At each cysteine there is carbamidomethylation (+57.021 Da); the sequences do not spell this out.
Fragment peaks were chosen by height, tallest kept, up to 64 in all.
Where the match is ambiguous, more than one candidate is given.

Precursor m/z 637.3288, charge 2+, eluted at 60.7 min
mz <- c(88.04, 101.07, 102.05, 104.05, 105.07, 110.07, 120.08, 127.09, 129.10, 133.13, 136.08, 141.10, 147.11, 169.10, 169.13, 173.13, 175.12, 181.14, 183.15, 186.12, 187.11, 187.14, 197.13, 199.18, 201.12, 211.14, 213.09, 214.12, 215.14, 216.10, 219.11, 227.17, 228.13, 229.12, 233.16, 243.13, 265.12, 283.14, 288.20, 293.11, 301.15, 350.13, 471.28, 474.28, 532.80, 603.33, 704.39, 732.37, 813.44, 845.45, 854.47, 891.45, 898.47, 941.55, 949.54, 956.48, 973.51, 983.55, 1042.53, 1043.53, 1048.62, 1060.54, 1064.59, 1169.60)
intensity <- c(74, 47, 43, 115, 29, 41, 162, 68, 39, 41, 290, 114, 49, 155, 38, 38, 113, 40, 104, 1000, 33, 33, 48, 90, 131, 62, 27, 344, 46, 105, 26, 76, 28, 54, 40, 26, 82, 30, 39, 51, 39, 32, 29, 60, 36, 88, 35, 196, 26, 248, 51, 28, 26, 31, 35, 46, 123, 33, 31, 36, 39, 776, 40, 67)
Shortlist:
1. NVSQLEEWLR, almost certain, 99%
Theoretical neutral mass: 1272.6463 Da | Precursor neutral mass: 1272.643 Da
Interpreted peaks: imm(Q) at 101.07, imm(E) at 102.05, internal-VS-H2O at 169.10, y_1 at 175.12, a_2 at 186.12, internal-VS at 187.11, b_2 at 214.12, internal-LE-CO at 215.14, internal-SQ at 216.10, internal-LE at 243.13, b_3-H2O at 283.14, y_2 at 288.20, b_3 at 301.15, y_3 at 474.28, y_4 at 603.33, y_5 at 732.37, y_6 at 845.45, y_7-NH3 at 956.48, y_7 at 973.51, y_8-H2O at 1042.53, y_8-H2O+i at 1043.53, y_8 at 1060.54

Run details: Sample organism: Homo sapiens. Recorded for this sample: strain: HCA2-hTert; material: primary fibroblasts; genotype: ATG5 knockout; treatment: heavy SILAC labeling (13C6 Arg, 13C6 Lys); time: 4 days of labeling; medium: SILAC MEM with 15% dialyzed FBS; setting: confluent quiescent culture; fraction: 4. MS/MS fragmentation: HCD.